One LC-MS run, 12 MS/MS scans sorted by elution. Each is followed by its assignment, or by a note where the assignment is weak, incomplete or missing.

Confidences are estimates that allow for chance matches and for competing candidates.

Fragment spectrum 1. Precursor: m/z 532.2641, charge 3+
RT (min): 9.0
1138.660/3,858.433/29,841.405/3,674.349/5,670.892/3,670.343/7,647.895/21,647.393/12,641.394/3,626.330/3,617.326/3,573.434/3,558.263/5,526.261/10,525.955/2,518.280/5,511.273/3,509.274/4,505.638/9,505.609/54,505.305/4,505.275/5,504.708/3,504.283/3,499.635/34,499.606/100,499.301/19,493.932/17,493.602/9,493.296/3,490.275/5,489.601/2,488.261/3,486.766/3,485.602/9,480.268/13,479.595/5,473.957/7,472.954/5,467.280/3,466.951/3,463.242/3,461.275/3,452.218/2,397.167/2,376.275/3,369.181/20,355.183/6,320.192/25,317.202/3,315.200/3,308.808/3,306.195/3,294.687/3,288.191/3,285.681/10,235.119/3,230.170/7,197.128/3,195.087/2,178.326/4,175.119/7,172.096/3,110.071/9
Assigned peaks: 175.12 [y1 +R] | 480.27 [y4 +PHA] | 617.33 [y5 +H] | 674.35 [y6 +G] | 858.43 [y8 +PS] | 317.20 [b1 +[+229.1629]-S] | 285.68 [b3^2+ +PR] | 369.18 [b4^2+ +S[+79.9663]] | 558.26 [b8^2+] | 463.24 [y4-NH3] | 841.41 [y8-NH3] | 504.71 [y9-NH3^2+] | 320.19 [b4-H3PO4^2+] | 452.22 [b6-H2O^2+] | 509.27 [b8-H3PO4^2+] | 626.33 [b10-H3PO4^2+] | 499.61 [prec-H3PO4^3+] | 526.26 [prec-H2O^3+] | 195.09 [GH internal] | 235.12 [HP internal] | 110.07 [H immonium] | 230.17 [whole tag]
Top candidate: [+229.1629]-SPRS[+79.9663]PSGHPHAR, probability 0.95

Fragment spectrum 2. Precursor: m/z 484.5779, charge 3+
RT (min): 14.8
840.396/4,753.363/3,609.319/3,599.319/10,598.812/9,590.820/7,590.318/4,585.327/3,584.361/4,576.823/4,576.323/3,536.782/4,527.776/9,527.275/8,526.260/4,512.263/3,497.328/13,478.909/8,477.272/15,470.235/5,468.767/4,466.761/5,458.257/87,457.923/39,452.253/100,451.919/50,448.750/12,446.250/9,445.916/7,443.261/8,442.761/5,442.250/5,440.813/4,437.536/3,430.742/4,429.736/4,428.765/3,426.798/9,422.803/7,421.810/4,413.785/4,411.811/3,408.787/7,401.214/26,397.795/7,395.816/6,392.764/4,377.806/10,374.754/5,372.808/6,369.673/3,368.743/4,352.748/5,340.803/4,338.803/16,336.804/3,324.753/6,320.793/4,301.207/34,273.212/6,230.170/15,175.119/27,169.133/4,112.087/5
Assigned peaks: 175.12 [y1 +R] | 401.21 [y3 +PE] | 301.21 [b1 +[+229.1629]-A] | 497.33 [b3 +PV] | 584.36 [b4 +S] | 442.76 [b7^2+ +GSR] | 526.26 [b8^2+ +S[+79.9663]] | 470.24 [y4-H3PO4] | 527.28 [y10-H3PO4^2+] | 477.27 [b8-H3PO4^2+] | 590.32 [b10-H3PO4^2+] | 273.21 [a1] | 451.92 [prec-H3PO4^3+] | 112.09 [R-NH3 immonium] | 230.17 [whole tag] | 527.78 [y10-H3PO4^2+ isotope]
Top candidate: [+229.1629]-APVSGSRS[+79.9663]PER, probability 0.98

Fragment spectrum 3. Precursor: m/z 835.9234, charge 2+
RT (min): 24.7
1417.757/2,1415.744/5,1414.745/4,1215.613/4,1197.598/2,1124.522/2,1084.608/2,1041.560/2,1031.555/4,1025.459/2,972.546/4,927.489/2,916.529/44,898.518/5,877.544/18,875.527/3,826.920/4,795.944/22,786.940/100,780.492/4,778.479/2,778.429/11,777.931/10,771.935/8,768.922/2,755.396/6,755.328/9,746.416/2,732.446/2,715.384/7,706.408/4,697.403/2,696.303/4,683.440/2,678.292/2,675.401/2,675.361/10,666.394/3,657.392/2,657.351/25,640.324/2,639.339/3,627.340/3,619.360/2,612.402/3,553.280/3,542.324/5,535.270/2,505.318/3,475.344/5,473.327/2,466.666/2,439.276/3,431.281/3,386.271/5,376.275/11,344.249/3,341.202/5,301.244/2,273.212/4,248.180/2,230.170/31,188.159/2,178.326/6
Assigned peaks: 376.28 [y1 +K[+229.1629]] | 505.32 [y2 +E] | 619.36 [y3 +N] | 732.45 [y4 +L] | 916.53 [y6 +PS] | 1031.56 [y7 +D] | 386.27 [b1 +[+229.1629]-R] | 755.33 [b4 +SS[+79.9663]D] | 898.52 [y6-H2O] | 542.32 [b3-H3PO4] | 657.35 [b4-H3PO4] | 1197.60 [b9-H3PO4] | 786.94 [prec-H3PO4^2+] | 826.92 [prec-H2O^2+] | 230.17 [whole tag]
Top candidate: [+229.1629]-RSS[+79.9663]DPSLNEK[+229.1629], probability 0.70 or [+229.1629]-RS[+79.9663]SDPSLNEK[+229.1629], probability 0.20
The fragments leave the site open.

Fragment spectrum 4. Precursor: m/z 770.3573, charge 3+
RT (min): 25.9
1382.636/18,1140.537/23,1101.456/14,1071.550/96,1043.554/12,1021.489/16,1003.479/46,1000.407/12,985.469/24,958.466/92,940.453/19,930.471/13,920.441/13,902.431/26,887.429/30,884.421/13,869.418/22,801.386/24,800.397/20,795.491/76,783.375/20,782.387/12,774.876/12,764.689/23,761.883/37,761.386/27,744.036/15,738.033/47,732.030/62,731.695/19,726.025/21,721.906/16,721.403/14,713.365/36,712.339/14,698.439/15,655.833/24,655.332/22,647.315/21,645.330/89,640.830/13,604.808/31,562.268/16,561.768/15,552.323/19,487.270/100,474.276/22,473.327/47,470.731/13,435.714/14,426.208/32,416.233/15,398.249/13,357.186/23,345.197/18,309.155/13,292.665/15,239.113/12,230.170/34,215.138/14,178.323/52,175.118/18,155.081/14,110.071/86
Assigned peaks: 175.12 [y1 +R] | 645.33 [y6] | 1000.41 [y9 +TSS[+79.9663]] | 1101.46 [y10 +T] | 345.20 [b1 +[+229.1629]-D] | 416.23 [b2 +A] | 487.27 [b3 +A] | 713.37 [b5 +PE] | 800.40 [b6 +S] | 887.43 [b7 +S] | 958.47 [b8 +A] | 1071.55 [b9 +L] | 604.81 [b10^2+ +H] | 655.33 [b11^2+ +T] | 801.39 [y8-H3PO4] | 902.43 [y9-H3PO4] | 1003.48 [y10-H3PO4] | 1140.54 [y11-H3PO4] | 782.39 [b6-H2O] | 869.42 [b7-H2O] | 940.45 [b8-H2O] | 930.47 [a8] | 1043.55 [a9] | 239.11 [HT internal] | 110.07 [H immonium] | 230.17 [whole tag] | 655.83 [b11^2+ isotope]
Top candidate: [+229.1629]-DAAPESSALHTTSS[+79.9663]PTSQGR, probability 0.90 or [+229.1629]-DAAPESSALHTTS[+79.9663]SPTSQGR, probability 0.05
The fragments leave the site open.

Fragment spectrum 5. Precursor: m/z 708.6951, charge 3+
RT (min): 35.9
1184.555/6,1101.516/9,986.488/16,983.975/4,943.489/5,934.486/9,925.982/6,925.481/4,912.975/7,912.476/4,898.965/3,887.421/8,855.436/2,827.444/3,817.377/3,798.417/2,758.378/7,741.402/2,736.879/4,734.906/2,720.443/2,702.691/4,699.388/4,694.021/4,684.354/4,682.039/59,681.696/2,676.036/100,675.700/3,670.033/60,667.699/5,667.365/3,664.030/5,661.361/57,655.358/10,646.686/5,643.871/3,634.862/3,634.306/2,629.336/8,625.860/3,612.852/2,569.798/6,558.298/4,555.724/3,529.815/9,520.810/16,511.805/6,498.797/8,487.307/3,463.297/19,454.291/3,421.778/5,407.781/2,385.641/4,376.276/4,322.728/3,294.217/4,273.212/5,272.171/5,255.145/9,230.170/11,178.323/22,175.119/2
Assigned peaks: 175.12 [y1 +R] | 272.17 [y2 +P] | 558.30 [y5 +GQT] | 629.34 [y6 +A] | 758.38 [y7 +E] | 887.42 [y8 +E] | 986.49 [y9 +V] | 1101.52 [y10 +D] | 294.22 [b1^2+ +[+229.1629]-K[+229.1629]] | 322.73 [b2^2+ +G] | 421.78 [b4^2+ +PT] | 569.80 [b6^2+ +T[+79.9663]D] | 255.15 [y2-NH3] | 1184.56 [y11-H3PO4] | 463.30 [b5-H3PO4^2+] | 520.81 [b6-H3PO4^2+] | 634.86 [b8-H3PO4^2+] | 699.39 [b9-H3PO4^2+] | 734.91 [b10-H3PO4^2+] | 827.44 [b12-H3PO4^2+] | 676.04 [prec-H3PO4^3+] | 702.69 [prec-H2O^3+] | 230.17 [whole tag]
Top candidate: [+229.1629]-K[+229.1629]GPTT[+79.9663]DVEEAGQTPR, probability 0.98

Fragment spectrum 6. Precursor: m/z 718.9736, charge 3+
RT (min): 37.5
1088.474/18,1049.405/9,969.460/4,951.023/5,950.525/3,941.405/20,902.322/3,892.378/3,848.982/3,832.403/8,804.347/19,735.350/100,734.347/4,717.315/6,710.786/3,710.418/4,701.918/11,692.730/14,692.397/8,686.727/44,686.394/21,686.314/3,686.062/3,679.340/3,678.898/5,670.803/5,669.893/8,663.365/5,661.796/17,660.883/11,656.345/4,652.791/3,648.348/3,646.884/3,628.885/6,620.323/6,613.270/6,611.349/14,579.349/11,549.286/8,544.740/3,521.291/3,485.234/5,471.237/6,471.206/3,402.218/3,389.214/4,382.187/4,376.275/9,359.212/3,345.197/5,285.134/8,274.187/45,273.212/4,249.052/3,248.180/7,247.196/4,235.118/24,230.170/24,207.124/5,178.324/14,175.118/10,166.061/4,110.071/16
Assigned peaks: 175.12 [y1 +R] | 274.19 [y2 +V] | 389.21 [y3 +D] | 902.32 [y8] | 710.79 [y12^2+] | 345.20 [b1 +[+229.1629]-D] | 402.22 [b2 +G] | 549.29 [b3 +F] | 620.32 [b4 +A] | 735.35 [b5 +D] | 832.40 [b6 +P] | 969.46 [b7 +H] | 485.23 [b7^2+] | 717.32 [y7-H3PO4] | 804.35 [y8-H3PO4] | 941.41 [y9-H3PO4] | 471.21 [y9-H3PO4^2+] | 1088.47 [y10-H3PO4] | 544.74 [y10-H3PO4^2+] | 613.27 [y11-H3PO4^2+] | 892.38 [b15-H3PO4^2+] | 521.29 [a3] | 686.31 [prec-H3PO4^3+] | 207.12 [PH-CO internal] | 235.12 [PH internal] | 285.13 [HF internal] | 382.19 [PHF internal] | 110.07 [H immonium] | 230.17 [whole tag]
Top candidate: [+229.1629]-DGFADPHFHSGSS[+79.9663]DDVR, probability 0.55 or [+229.1629]-DGFADPHFHSGS[+79.9663]SDDVR, probability 0.40
The fragments leave the site open.

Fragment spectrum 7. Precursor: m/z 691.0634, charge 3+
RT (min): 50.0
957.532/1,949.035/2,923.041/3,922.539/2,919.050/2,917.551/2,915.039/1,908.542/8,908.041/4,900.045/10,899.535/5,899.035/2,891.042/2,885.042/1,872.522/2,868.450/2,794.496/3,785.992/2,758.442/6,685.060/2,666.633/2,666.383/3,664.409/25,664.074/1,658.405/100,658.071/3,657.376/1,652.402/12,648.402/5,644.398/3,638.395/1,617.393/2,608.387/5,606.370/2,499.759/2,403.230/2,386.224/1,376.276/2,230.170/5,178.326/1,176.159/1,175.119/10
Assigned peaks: 175.12 [y1 +R] | 403.23 [y3 +ID] | 758.44 [y6 +LLE] | 794.50 [y9^2+ +K[+229.1629]K[+229.1629]D] | 657.38 [b5^2+] | 949.04 [b10^2+] | 386.22 [b2-H3PO4] | 608.39 [b5-H3PO4^2+] | 785.99 [b8-H3PO4^2+] | 900.05 [b10-H3PO4^2+] | 658.41 [prec-H3PO4^3+] | 685.06 [prec-H2O^3+] | 230.17 [whole tag]
Top candidate: [+229.1629]-SS[+79.9663]K[+229.1629]K[+229.1629]DLLEIDR, probability 0.50 or [+229.1629]-S[+79.9663]SK[+229.1629]K[+229.1629]DLLEIDR, probability 0.35
The fragments leave the site open.

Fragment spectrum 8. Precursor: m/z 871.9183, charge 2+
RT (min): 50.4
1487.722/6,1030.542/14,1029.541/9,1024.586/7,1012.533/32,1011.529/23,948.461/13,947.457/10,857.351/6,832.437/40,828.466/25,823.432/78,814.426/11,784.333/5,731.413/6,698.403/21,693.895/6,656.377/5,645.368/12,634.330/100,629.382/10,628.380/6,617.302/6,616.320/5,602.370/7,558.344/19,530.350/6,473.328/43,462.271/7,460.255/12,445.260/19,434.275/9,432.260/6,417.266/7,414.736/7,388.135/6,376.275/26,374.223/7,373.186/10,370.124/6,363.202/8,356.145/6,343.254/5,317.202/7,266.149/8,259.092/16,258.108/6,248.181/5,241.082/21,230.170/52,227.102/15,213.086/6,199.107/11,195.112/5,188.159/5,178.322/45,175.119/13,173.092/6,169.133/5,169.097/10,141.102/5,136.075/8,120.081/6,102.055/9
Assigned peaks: 175.12 [y1 +R] | 634.33 [y5] | 947.46 [y8 +PTD] | 317.20 [b1 +[+229.1629]-S] | 374.22 [b2 +G] | 445.26 [b3 +A] | 558.34 [b4 +L] | 629.38 [b5 +A] | 373.19 [y3-NH3] | 616.32 [y5-H2O] | 617.30 [y5-NH3] | 698.40 [b6-H3PO4] | 1011.53 [b9-H3PO4] | 417.27 [a3] | 530.35 [a4] | 120.08 [F immonium] | 230.17 [whole tag]
Top candidate: [+229.1629]-SGALAS[+79.9663]PTDPFQSR, probability 0.99

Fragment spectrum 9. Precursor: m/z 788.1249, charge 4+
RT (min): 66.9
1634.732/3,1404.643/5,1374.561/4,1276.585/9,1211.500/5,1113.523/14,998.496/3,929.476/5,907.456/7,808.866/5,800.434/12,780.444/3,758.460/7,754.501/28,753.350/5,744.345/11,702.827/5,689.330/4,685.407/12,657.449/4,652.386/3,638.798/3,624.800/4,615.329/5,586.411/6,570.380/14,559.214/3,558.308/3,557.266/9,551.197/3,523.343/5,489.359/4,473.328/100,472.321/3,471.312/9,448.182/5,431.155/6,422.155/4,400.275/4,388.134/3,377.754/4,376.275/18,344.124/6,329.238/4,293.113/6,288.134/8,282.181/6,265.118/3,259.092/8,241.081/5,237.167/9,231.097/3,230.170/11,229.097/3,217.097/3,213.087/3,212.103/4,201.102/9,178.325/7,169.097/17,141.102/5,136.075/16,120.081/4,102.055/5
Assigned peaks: 376.28 [y1 +K[+229.1629]] | 473.33 [y2 +P] | 237.17 [y2^2+] | 586.41 [y3 +I] | 657.45 [y4 +A] | 754.50 [y5 +P] | 377.75 [y5^2+] | 329.24 [b1 +[+229.1629]-V] | 400.28 [b2 +A] | 471.31 [b3 +A] | 570.38 [b4 +V] | 685.41 [b5 +D] | 800.43 [b6 +D] | 929.48 [b7 +E] | 1211.50 [b9 +S[+79.9663]D] | 1374.56 [b10 +Y] | 998.50 [b8-H3PO4] | 1113.52 [b9-H3PO4] | 1276.59 [b10-H3PO4] | 1404.64 [b11-H3PO4] | 1634.73 [b13-H3PO4] | 141.10 [PA-CO internal] | 169.10 [PA internal] | 213.09 [TE-H2O internal] | 231.10 [TE internal] | 241.08 [EE-H2O internal] | 259.09 [EE internal] | 265.12 [EY-CO internal] | 282.18 [LPA internal] | 293.11 [EY internal] | 388.13 [EEE internal] | 422.16 [EYE internal] | 551.20 [EYEE internal] | 102.06 [E immonium] | 136.08 [Y immonium] | 230.17 [whole tag]
Top candidate: [+229.1629]-VAAVDDES[+79.9663]DYQTEYEEELPAIPK[+229.1629], probability 0.99

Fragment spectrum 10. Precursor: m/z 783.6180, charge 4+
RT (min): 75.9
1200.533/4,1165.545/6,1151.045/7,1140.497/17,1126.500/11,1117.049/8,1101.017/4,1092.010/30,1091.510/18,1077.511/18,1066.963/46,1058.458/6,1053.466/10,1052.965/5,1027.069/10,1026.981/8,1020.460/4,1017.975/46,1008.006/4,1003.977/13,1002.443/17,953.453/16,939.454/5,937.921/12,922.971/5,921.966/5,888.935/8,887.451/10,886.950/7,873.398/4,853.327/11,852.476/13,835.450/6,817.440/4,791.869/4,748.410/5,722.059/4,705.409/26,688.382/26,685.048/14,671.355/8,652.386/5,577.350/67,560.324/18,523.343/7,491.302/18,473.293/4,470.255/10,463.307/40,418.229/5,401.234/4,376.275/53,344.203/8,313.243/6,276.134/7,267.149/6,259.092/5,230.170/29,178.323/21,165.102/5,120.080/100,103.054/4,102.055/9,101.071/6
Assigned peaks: 376.28 [y1 +K[+229.1629]] | 463.31 [y2 +S] | 577.35 [y3 +N] | 705.41 [y4 +Q] | 852.48 [y5 +F] | 401.23 [b2 +[+229.1629]-GN] | 791.87 [b12^2+] | 873.40 [b13^2+ +Y] | 937.92 [b14^2+ +E] | 1002.44 [b15^2+ +E] | 1066.96 [b16^2+ +E] | 1140.50 [b17^2+ +F] | 560.32 [y3-NH3] | 688.38 [y4-NH3] | 344.20 [y4-H2O^2+] | 835.45 [y5-NH3] | 418.23 [y5-NH3^2+] | 470.26 [b3-H3PO4] | 853.33 [b6-H2O] | 888.94 [b14-H3PO4^2+] | 953.45 [b15-H3PO4^2+] | 1017.98 [b16-H3PO4^2+] | 1058.46 [b16-NH3^2+] | 1091.51 [b17-H3PO4^2+] | 259.09 [EE internal] | 276.13 [FQ internal] | 101.07 [Q immonium] | 102.06 [E immonium] | 120.08 [F immonium] | 230.17 [whole tag] | 1092.01 [b17-H3PO4^2+ isotope]
Top candidate: [+229.1629]-GNS[+79.9663]SESIEAIREYEEEFFQNSK[+229.1629], probability 0.70 or [+229.1629]-GNSS[+79.9663]ESIEAIREYEEEFFQNSK[+229.1629], probability 0.25
The fragments leave the site open.

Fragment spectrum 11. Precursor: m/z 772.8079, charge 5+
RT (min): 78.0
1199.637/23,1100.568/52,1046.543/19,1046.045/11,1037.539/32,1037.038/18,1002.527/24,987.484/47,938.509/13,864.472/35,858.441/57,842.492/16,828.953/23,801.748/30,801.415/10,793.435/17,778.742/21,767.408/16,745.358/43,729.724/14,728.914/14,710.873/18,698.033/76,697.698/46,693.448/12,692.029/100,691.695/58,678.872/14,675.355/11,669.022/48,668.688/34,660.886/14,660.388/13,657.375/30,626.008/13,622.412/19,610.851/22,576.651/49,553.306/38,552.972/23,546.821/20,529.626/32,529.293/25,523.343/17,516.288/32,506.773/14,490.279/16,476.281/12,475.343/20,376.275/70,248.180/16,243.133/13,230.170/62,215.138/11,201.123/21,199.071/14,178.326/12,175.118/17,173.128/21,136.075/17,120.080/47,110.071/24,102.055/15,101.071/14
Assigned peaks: 175.12 [y1 +R] | 516.29 [y4 +NNL] | 745.36 [y6 +ND] | 858.44 [y7 +L] | 987.48 [y8 +E] | 1100.57 [y9 +L] | 1199.64 [y10 +V] | 842.49 [b6] | 490.28 [b7^2+ +H] | 546.82 [b8^2+ +L] | 610.85 [b10^2+ +AG] | 660.39 [b11^2+ +V] | 728.91 [b12^2+ +H] | 793.44 [b13^2+ +E] | 529.29 [b13^3+] | 828.95 [b14^2+ +A] | 552.97 [b14^3+] | 864.47 [b15^2+ +A] | 576.65 [b15^3+] | 1002.53 [b17^2+ +FE] | 668.69 [b17^3+] | 1046.05 [b18^2+ +S] | 697.70 [b18^3+] | 1037.04 [b18-H2O^2+] | 1037.54 [b18-NH3^2+] | 173.13 [SL-CO internal] | 201.12 [SL internal] | 215.14 [LE-CO internal] | 243.13 [LE internal] | 101.07 [Q immonium] | 102.06 [E immonium] | 110.07 [H immonium] | 120.08 [F immonium] | 230.17 [whole tag] | 529.63 [b13^3+ isotope] | 553.31 [b14^3+ isotope] | 660.89 [b11^2+ isotope] | 669.02 [b17^3+ isotope] | 698.03 [b18^3+ isotope] | 1046.54 [b18^2+ isotope]
Top candidate: [+229.1629]-LSLANNHLAGVHEAAFESLESLQVLELNDNNLR, probability 0.99

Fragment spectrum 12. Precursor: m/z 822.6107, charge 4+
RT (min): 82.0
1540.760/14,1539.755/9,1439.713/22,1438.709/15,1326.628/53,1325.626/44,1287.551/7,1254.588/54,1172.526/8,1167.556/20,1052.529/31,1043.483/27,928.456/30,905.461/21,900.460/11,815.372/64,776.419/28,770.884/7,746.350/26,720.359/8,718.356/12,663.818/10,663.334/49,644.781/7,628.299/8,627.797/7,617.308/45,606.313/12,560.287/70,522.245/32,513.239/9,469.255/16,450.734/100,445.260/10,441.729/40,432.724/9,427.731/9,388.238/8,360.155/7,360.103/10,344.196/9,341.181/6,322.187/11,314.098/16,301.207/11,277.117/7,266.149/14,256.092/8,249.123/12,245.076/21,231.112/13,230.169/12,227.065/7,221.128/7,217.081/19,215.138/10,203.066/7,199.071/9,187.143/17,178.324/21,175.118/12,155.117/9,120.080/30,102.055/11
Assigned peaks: 175.12 [y1 +R] | 322.19 [y2 +F] | 469.26 [y3 +F] | 606.31 [y4 +H] | 663.33 [y5 +G] | 776.42 [y6 +I] | 905.46 [y7 +E] | 1052.53 [y8 +F] | 1167.56 [y9 +D] | 1254.59 [y10 +S] | 627.80 [y10^2+] | 1325.63 [y11 +A] | 1438.71 [y12 +L] | 1539.76 [y13 +T] | 301.21 [b1 +[+229.1629]-A] | 388.24 [b2 +S] | 445.26 [b3 +G] | 560.29 [b4 +D] | 617.31 [b5 +G] | 746.35 [b6 +E] | 815.37 [b7-H3PO4] | 928.46 [b8-H3PO4] | 1043.48 [b9-H3PO4] | 1172.53 [b10-H3PO4] | 1287.55 [b11-H3PO4] | 718.36 [a6] | 187.14 [TL-CO internal] | 199.07 [SE-H2O internal] | 203.07 [DS internal] | 215.14 [TL internal] | 217.08 [SE internal] | 221.13 [FT-CO internal] | 227.07 [DE-H2O internal] | 231.11 [FT-H2O internal] | 245.08 [DE internal] | 249.12 [FT internal] | 277.12 [EF internal] | 360.10 [DED internal] | 102.06 [E immonium] | 120.08 [F immonium] | 230.17 [whole tag] | 628.30 [y10^2+ isotope] | 1326.63 [y11 isotope] | 1439.71 [y12 isotope] | 1540.76 [y13 isotope]
Top candidate: [+229.1629]-ASGDGES[+79.9663]LDEDSEFTLASDFEIGHFFR, probability 0.99

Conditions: The sample was sourced from Mus musculus. The sample: strain: C57BL/6J; material: quadriceps muscle; extract: TiO2 phosphopeptide enrichment (acetyl-lysine flow-through); sex: female; mixed groups: young, aged, aged + Corylin, pooled reference. Proteolytic enzyme: trypsin. Measurements were performed with Orbitrap Fusion Lumos as the instrument.